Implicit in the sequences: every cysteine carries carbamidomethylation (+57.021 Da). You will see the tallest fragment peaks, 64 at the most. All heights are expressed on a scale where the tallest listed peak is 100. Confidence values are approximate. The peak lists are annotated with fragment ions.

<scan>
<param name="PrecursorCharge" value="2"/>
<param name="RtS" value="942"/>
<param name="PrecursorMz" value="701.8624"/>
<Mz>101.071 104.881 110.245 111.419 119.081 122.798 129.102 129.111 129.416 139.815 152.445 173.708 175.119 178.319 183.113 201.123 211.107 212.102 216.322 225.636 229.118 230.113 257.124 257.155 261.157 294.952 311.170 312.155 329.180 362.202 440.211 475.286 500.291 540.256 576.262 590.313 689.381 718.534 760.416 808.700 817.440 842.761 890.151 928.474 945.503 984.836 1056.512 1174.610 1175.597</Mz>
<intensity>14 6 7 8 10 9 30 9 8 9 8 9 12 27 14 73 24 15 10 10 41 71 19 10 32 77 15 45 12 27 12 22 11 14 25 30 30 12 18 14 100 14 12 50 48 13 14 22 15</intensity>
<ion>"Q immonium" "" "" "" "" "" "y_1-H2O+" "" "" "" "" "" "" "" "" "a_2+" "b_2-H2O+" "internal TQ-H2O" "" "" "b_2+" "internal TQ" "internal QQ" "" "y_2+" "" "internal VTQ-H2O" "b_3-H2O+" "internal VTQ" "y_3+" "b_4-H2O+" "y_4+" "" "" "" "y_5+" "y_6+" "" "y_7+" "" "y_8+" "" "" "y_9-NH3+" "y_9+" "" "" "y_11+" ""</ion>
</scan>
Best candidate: EVTQQGAVDLTNK [very high, 99%]
Formula: C58H99N17O23; Precursor mass error: +0.2 ppm; Backbone bonds with an ion: 9 of 12; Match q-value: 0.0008; Observed mass: 1401.710 Da

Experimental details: Material from Xenopus laevis was analysed. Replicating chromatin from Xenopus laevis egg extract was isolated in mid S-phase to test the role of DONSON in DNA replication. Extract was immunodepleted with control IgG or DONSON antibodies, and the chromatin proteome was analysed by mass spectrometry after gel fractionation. Conditions of this sample: material: egg extract replicating chromatin; fraction: band 02. For digestion, trypsin was used. Source instrument: Orbitrap Fusion Lumos.